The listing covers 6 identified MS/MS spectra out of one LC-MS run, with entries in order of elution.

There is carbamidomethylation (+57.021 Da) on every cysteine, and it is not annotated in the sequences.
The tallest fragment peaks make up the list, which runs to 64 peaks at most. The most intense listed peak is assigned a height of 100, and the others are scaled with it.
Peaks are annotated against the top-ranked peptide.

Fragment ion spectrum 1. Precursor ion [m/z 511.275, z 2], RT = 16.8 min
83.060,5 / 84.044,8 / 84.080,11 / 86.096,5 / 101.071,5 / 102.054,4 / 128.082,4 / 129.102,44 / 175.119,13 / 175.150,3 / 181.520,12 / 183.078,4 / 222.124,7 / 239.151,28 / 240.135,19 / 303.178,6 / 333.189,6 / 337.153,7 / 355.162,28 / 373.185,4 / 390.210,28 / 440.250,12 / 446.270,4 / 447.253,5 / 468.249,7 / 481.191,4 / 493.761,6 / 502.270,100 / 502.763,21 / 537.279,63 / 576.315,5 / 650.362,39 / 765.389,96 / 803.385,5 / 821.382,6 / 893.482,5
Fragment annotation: {"y1+": 175.119, "y2+": 303.178, "y3+": 390.210, "y4+": 537.279, "y5+": 650.362, "y6+": 765.389, "y7+": 893.482, "y3-NH3+": 373.185, "b2-H2O+": 239.151, "b2-NH3+": 240.135, "b3-NH3+": 355.162, "b4-NH3+": 468.249, "a1+": 101.071, "prec-H2O++": 502.270, "prec-NH3++": 502.763, "imm(Q-NH3)": 84.044, "imm(K-NH3)": 84.080, "imm(L/I)": 86.096}
Interpretation: QKDIFSQR, probability 0.99

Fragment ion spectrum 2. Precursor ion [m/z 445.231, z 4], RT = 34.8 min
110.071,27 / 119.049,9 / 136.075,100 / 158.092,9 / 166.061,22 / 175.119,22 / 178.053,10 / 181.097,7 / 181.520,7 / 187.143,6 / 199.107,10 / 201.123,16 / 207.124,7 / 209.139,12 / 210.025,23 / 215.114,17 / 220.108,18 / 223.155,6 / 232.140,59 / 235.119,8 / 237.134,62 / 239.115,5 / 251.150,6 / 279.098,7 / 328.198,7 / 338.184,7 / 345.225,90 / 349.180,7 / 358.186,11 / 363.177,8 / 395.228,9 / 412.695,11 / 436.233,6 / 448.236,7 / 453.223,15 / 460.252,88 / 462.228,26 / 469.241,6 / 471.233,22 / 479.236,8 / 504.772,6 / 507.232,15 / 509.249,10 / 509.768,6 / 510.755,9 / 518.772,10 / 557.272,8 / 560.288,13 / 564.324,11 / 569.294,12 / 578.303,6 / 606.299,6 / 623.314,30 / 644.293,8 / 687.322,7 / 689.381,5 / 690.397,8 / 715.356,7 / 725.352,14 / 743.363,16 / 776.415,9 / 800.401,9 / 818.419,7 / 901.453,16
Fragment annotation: {"y1+": 175.119, "y2+": 232.140, "y3+": 345.225, "y4+": 460.252, "y5+": 623.314, "b2+": 237.134, "b3+": 338.184, "b5+": 509.249, "b6+": 606.299, "b7+": 743.363, "b9++": 471.233, "b11++": 578.303, "y1-NH3+": 158.092, "y2-NH3+": 215.114, "y3-NH3+": 328.198, "y9-NH3++": 509.768, "b7-H2O+": 725.352, "b7-H2O++": 363.177, "b9-H2O++": 462.228, "b10-H2O++": 518.772, "b11-H2O++": 569.294, "a2+": 209.139, "PT-H2O internal": 181.097, "PT internal": 199.107, "PH-CO internal": 207.124, "PH internal": 235.119, "HT internal": 239.115, "YD internal": 279.098, "imm(H)": 110.071, "imm(Y)": 136.075}
Interpretation: VHTGNPHPTLTYDIGR, probability 0.99

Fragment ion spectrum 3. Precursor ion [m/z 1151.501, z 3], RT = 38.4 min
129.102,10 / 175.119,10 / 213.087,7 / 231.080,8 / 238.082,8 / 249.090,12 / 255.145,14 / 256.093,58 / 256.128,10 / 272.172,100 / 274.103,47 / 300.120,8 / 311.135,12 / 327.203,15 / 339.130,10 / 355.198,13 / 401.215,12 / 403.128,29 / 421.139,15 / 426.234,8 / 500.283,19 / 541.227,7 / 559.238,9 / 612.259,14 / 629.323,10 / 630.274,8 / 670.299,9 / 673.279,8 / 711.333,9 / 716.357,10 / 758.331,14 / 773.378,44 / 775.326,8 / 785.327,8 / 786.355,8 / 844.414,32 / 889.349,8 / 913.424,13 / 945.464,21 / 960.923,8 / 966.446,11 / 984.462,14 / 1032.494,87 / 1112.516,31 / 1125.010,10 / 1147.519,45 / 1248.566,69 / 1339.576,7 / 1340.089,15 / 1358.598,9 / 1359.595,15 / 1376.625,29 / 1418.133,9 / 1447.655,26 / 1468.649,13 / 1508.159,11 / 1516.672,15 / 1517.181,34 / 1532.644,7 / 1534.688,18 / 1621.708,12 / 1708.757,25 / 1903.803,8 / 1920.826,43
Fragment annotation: {"y1+": 175.119, "y2+": 272.172, "y3+": 401.215, "y4+": 500.283, "y5+": 629.323, "y6+": 716.357, "y7+": 773.378, "y8+": 844.414, "y9+": 945.464, "y10+": 1032.494, "y11+": 1147.519, "y12+": 1248.566, "y13+": 1376.625, "y14+": 1447.655, "y15+": 1534.688, "y16+": 1621.708, "y17+": 1708.757, "y19+": 1920.826, "y19++": 960.923, "y26++": 1339.576, "y30++": 1516.672, "b3+": 274.103, "b4+": 421.139, "b8+": 775.326, "b15+": 1532.644, "y2-NH3+": 255.145, "y13-H2O+": 1358.598, "y13-NH3+": 1359.595, "y19-NH3+": 1903.803, "y30-NH3++": 1508.159, "b3-H2O+": 256.093, "b4-H2O+": 403.128, "b7-CH4SO+": 612.259, "b8-CH4SO+": 711.333, "b15-CH4SO+": 1468.649, "PD internal": 213.087, "TM[+15.9949]-H2O internal": 231.080, "TM[+15.9949] internal": 249.090, "PTG internal": 256.128, "PDS internal": 300.120, "PTGV internal": 355.198, "PTGVA internal": 426.234, "y26++ M+1": 1340.089, "y30++ M+1": 1517.181}
Interpretation: GDTM[+15.9949]PTGVAEDDKAQPDSSSAQTDSTAGSEVEPR, probability 0.99

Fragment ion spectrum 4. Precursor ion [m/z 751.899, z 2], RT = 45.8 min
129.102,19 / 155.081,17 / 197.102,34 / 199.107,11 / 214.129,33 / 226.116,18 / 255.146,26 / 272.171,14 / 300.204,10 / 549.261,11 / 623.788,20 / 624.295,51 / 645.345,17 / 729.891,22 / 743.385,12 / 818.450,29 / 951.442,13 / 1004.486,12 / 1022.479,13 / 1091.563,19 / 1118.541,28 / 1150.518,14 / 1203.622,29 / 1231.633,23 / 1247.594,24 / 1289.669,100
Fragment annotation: {"y2+": 272.171, "y7+": 818.450, "y9+": 1091.563, "y11+": 1289.669, "y11++": 645.345, "b2+": 214.129, "b9+": 1004.486, "b10+": 1118.541, "b11+": 1231.633, "y2-NH3+": 255.146, "b2-NH3+": 197.102, "a11+": 1203.622, "prec-NH3++": 743.385, "PT internal": 199.107}
Interpretation: GRPTCIYVGNLPR, probability 0.99

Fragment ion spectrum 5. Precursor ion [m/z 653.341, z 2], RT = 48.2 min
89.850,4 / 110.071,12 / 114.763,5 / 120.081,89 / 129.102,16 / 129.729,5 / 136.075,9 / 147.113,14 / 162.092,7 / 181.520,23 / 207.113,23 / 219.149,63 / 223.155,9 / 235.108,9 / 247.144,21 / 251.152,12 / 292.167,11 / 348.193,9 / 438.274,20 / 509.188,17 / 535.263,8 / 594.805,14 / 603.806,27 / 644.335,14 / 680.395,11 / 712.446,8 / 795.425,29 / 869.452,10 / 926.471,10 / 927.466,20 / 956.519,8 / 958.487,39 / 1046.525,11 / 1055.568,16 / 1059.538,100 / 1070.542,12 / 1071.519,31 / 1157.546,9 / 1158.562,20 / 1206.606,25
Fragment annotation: {"y1+": 147.113, "y3+": 438.274, "y5+": 680.395, "y6+": 795.425, "y7+": 958.487, "y8+": 1059.538, "y9+": 1206.606, "y9++": 603.806, "b2+": 247.144, "b3+": 348.193, "y1-H2O+": 129.102, "y9-H2O++": 594.805, "a2+": 219.149, "prec-H2O++": 644.335, "YK internal": 292.167, "TYDE internal": 509.188, "imm(F)": 120.081, "imm(Y)": 136.075}
Interpretation: VFTYDEIYKK, probability 0.99

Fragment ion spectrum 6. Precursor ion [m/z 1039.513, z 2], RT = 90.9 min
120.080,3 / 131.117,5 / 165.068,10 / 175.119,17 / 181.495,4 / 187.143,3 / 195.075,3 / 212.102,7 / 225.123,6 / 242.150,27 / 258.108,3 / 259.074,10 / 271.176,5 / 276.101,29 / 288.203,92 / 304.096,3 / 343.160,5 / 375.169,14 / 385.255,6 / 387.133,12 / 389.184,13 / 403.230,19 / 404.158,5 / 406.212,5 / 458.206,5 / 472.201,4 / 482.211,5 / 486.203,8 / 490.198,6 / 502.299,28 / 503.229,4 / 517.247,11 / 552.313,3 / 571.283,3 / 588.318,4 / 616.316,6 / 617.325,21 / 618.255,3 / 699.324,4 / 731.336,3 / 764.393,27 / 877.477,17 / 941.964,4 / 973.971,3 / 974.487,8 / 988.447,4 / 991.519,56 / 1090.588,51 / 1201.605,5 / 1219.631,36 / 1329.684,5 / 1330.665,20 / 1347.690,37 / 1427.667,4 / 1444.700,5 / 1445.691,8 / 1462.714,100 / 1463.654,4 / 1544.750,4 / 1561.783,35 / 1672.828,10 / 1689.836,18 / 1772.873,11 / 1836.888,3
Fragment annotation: {"y1+": 175.119, "y2+": 288.203, "y3+": 403.230, "y4+": 502.299, "y5+": 617.325, "y6+": 764.393, "y7+": 877.477, "y8+": 991.519, "y9+": 1090.588, "y10+": 1219.631, "y11+": 1347.690, "y12+": 1462.714, "y13+": 1561.783, "y14+": 1689.836, "y15+": 1836.888, "b2+": 242.150, "b3+": 389.184, "b4+": 517.247, "b5+": 616.316, "b6+": 731.336, "b8+": 988.447, "y2-NH3+": 271.176, "y8-NH3+": 974.487, "y11-H2O+": 1329.684, "y11-NH3+": 1330.665, "y12-NH3+": 1445.691, "y13-NH3+": 1544.750, "y14-NH3+": 1672.828, "y15-CH4SO+": 1772.873, "y16-H2O++": 973.971, "b2-NH3+": 225.123, "b5-CH4SO+": 552.313, "a5+": 588.318, "QE internal": 258.108, "QM[+15.9949] internal": 276.101, "QVD internal": 343.160, "M[+15.9949]QV internal": 375.169, "QM[+15.9949]Q internal": 404.158, "VDQE internal": 472.201, "M[+15.9949]QVD internal": 490.198, "QM[+15.9949]QV internal": 503.229, "imm(F)": 120.080}
Interpretation: IQM[+15.9949]QVDQEVNLFDVDLR, probability 0.99

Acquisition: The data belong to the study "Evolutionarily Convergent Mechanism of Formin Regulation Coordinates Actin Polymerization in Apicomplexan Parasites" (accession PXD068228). Taxon: Toxoplasma gondii ME49. Conditions of this sample: strain: ME49; extract: in-gel tryptic digest. Digestion: trypsin. Instrument used: Orbitrap Eclipse.